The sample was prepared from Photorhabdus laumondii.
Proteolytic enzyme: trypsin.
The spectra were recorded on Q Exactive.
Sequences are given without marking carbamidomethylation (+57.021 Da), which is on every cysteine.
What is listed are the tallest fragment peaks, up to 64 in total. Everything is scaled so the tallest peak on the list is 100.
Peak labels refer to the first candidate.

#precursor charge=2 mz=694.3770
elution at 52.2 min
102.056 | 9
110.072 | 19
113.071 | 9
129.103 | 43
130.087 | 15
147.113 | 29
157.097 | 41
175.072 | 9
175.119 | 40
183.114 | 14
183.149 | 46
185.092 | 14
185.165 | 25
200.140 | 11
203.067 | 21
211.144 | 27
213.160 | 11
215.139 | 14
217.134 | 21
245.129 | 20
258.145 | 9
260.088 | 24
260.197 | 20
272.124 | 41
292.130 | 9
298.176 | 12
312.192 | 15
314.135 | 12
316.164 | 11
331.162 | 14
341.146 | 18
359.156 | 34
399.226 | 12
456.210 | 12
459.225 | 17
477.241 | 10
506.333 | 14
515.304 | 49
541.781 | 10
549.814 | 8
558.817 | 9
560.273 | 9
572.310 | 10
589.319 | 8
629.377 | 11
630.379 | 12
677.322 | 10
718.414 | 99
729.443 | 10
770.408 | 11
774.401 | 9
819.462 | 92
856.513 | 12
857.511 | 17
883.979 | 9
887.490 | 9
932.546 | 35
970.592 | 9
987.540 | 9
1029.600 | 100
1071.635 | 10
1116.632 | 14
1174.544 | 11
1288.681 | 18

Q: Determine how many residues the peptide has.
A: 13 residues.

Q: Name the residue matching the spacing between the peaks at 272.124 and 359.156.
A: The spacing of 87.032 matches serine (S), whose residue mass is 87.032.

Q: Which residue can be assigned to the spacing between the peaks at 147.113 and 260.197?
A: The peaks are 113.084 apart, matching leucine or isoleucine (L/I) with residue mass 113.084.

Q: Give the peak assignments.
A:
m/z 147.113: y1
m/z 260.197: y2
m/z 506.333: y4
m/z 718.414: y6
m/z 819.462: y7
m/z 932.546: y8
m/z 1029.600: y9
m/z 515.304: y9^2
m/z 1116.632: y10
m/z 558.817: y10^2
m/z 1288.681: y12
m/z 157.097: b2
m/z 272.124: b3
m/z 359.156: b4
m/z 456.210: b5
m/z 130.087: y1-17
m/z 549.814: y10-18^2
m/z 341.146: b4-18
m/z 129.103: a2
m/z 331.162: a4
m/z 175.072: int(DS-28)
m/z 183.149: int(PI-28)
m/z 185.092: int(SP)
m/z 185.165: int(VL-28)
m/z 203.067: int(DS)
m/z 211.144: int(PI)
m/z 213.160: int(VL)
m/z 215.139: int(IT)
m/z 260.088: int(GDS)
m/z 298.176: int(SPI)
m/z 312.192: int(PIT)
m/z 314.135: int(TPD)
m/z 399.226: int(SPIT)
m/z 459.225: int(PDFV)
m/z 572.310: int(PDFVL)

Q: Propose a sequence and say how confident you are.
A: VGDSPITPDFVLK, 99%

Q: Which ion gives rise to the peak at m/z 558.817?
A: The peak at m/z 558.817 is the ion y10^2, which here means the last 10 residues (SPITPDFVLK), charge 2+.